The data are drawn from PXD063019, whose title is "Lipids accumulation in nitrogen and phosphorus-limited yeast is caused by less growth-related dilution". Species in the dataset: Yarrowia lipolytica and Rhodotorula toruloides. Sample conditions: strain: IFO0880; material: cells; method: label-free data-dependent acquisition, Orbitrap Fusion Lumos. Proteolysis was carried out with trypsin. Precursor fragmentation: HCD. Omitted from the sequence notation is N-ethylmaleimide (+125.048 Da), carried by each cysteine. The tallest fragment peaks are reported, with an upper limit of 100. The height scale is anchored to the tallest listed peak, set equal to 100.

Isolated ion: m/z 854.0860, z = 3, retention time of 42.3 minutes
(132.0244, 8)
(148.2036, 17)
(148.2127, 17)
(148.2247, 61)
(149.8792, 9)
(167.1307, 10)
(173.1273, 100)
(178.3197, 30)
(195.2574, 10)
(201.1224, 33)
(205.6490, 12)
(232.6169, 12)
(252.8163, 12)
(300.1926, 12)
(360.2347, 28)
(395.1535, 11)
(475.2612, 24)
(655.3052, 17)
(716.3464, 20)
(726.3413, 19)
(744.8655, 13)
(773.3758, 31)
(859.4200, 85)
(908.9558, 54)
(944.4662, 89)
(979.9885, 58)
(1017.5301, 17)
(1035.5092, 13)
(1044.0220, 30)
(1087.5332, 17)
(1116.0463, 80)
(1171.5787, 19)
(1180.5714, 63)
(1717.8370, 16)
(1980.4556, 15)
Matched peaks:
y3 +GRK 360.2347
y4 +D 475.2612
y10 1017.5301
y15++ 744.8655
y16++ +G 773.3758
y18 +TA 1717.8370
y18++ 859.4200
y19++ +V 908.9558
y21++ +AA 979.9885
y22++ +Q 1044.0220
y23++ +S 1087.5332
y24++ +G 1116.0463
y25++ +E 1180.5714
b2 +SI 201.1224
b10 944.4662
y22-NH3++ 1035.5092
b7-H2O 655.3052
b8-H2O 726.3413
a2 173.1273
Candidate sequences:
- SIEGSQAAVTAGGPESTGSGVEIDGRK (confidence 99%)
Modified residues: none
Formula: C104H174N32O43
Order not shown by the fragments: S1-I2, G13-T17, G18-I23, G25-K27